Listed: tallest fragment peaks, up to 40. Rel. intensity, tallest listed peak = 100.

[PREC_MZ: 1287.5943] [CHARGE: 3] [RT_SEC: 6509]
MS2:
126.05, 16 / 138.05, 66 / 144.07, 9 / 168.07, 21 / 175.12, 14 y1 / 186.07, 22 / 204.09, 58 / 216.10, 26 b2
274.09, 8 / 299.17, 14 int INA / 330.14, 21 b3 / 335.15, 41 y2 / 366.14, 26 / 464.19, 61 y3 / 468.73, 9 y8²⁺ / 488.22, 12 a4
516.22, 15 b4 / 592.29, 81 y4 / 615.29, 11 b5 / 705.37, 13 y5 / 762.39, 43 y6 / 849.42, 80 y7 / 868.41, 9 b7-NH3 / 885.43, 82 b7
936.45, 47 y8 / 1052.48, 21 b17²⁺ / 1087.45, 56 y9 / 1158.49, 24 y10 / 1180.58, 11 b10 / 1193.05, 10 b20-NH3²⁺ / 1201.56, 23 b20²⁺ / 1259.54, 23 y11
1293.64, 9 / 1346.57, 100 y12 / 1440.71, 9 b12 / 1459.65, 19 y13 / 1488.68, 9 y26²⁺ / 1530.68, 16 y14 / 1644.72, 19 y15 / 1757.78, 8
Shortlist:
1. TNNWVNRPPTLM[Oxidation]EQYNEINAISTAC[Trioxidation]SSGLKEC[Carbamidomethyl]R	strong
Theoretical neutral mass: 3859.7564 Da; Precursor mass error: +1.2 ppm; Share of listed intensity explained: 79%; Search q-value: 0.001

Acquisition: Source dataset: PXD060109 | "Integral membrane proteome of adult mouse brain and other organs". Source species: Mus musculus. The protein sample was treated with trypsin for digestion.